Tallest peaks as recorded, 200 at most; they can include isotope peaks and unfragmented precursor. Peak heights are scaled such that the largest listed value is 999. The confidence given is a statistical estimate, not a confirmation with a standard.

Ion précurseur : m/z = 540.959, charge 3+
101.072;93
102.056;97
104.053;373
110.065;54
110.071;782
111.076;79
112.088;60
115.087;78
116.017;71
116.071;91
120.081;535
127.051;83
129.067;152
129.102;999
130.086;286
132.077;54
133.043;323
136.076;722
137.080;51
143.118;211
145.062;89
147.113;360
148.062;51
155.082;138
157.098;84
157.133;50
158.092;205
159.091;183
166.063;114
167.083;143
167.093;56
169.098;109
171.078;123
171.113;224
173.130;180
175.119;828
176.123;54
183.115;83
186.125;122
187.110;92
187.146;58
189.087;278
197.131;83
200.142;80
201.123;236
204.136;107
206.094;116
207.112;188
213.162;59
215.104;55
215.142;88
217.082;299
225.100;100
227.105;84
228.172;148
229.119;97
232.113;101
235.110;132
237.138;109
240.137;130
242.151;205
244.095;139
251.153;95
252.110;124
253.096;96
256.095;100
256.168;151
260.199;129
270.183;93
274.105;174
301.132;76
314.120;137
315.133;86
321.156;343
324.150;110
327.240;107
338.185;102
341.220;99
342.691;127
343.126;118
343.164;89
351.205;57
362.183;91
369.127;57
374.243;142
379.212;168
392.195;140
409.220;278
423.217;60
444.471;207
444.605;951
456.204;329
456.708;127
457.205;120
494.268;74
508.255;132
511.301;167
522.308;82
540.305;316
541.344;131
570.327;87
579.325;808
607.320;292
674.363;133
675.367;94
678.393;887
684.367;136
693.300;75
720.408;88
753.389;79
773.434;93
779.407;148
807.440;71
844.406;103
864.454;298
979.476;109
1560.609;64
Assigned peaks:
175.119 → y1 +R
338.185 → y2 +Y
409.220 → y3 +A
522.308 → y4 +L
579.325 → y5 +G
678.393 → y6 +V
228.172 → b2 +VK
327.240 → b3 +V
570.327 → b5 +DQ
684.367 → b6 +N
342.691 → b6++
844.406 → b7 +C(+57.02)
158.092 → y1-NH3
321.156 → y2-NH3
392.195 → y3-NH3
242.151 → internal GLA
256.168 → internal VVG
270.183 → internal VGL
341.220 → internal VGLA
343.164 → internal VDQ
457.205 → internal VDQN
101.072 → immonium Q
112.088 → immonium R-NH3
133.043 → immonium C(cam)
136.076 → immonium Y
137.080 → immonium Y isotope
176.123 → y1 isotope
Sequences that fit:
- VKVDQNC(+57.02)VVGLAYR: 0.99
Molecular formula: C70H117N21O21S | Bonds covered: 11 of 13 | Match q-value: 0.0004 | Residues the ladder does not order: V1-K2, D4-Q5

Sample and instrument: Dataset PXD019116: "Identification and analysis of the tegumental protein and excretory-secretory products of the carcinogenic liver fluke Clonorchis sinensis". Species listed for the study: Rattus norvegicus and Clonorchis sinensis. Proteins in urea lysis buffer were acetone precipitated, reduced, alkylated and trypsin digested, then desalted on Strata X SPE. NanoLC (EASY-nLC 1000, C18) coupled to an LTQ Orbitrap Elite, data-dependent top-20 HCD. The sample: time: adult stage. Enzyme used for proteolysis: trypsin. MS/MS acquired on LTQ Orbitrap Elite.